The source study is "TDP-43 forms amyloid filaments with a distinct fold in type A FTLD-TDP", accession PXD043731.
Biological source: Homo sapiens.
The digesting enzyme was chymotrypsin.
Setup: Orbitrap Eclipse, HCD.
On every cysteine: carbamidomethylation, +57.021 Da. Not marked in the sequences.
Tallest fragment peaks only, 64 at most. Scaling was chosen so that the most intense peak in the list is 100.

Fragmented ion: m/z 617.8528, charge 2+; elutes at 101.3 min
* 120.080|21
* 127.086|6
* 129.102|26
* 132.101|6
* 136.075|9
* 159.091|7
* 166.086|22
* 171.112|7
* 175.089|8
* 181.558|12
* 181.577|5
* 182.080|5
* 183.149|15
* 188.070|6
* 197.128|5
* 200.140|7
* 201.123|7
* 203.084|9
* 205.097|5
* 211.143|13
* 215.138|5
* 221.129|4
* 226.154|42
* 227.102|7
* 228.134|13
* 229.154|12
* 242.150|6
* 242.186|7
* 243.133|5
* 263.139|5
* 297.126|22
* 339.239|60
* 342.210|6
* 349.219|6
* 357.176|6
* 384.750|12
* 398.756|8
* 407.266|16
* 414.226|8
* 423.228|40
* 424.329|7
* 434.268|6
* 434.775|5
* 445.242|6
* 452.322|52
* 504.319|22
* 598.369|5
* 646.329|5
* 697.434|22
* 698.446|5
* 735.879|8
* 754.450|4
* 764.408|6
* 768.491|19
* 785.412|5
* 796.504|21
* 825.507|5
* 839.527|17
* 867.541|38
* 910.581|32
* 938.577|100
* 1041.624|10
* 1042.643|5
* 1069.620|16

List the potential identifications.
ITRINVVAAMF
Match confidence: 99%

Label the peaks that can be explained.
120.08: Imm-F; 166.09: y1; 197.13: b2-H2O; 215.14: b2; 242.15: VAA internal; 297.13: y2; 349.22: b6++; 398.76: b7++; 598.37: b5; 697.43: b6; 796.50: b7; 867.54: b8; 910.58: a9; 938.58: b9; 1041.62: a10; 1069.62: b10

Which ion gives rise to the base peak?
Ion b9 is the peak at m/z 938.577: the first 9 residues (ITRINVVAA), charge 1+.

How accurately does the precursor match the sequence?
Calculation gives m/z 617.8525, hence an error of +0.6 ppm.

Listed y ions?
y1 and y2.